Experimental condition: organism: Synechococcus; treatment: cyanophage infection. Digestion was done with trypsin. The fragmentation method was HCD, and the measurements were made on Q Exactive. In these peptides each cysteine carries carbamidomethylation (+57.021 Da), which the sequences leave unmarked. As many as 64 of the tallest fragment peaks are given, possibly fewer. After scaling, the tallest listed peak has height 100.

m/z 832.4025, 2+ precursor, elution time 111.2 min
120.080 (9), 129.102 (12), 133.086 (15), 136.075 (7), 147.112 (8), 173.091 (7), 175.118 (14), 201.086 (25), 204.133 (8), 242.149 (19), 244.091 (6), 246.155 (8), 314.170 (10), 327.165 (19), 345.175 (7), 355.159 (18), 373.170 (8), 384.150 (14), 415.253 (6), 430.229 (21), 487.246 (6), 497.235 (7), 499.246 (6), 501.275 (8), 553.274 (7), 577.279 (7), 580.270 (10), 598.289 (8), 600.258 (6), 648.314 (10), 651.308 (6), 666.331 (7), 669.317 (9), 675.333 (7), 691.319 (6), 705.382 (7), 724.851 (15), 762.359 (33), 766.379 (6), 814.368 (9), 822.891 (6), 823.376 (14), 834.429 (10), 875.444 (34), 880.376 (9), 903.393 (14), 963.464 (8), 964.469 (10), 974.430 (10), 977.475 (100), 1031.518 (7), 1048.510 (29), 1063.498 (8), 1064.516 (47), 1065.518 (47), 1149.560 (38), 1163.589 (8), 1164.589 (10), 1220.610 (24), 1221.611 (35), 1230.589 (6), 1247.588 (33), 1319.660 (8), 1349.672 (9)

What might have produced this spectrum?
  ENTGLTAPNGGVYTNR | confident, 99%

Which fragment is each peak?
immonium Y (136.075); y1 (175.118); b2 (244.091); b4-H2O (384.150); b5-H2O (497.235); y4 (553.274); b7-H2O (669.317); y7 (766.379); y9 (977.475); y10 (1048.510); y11 (1149.560); y13 (1319.660)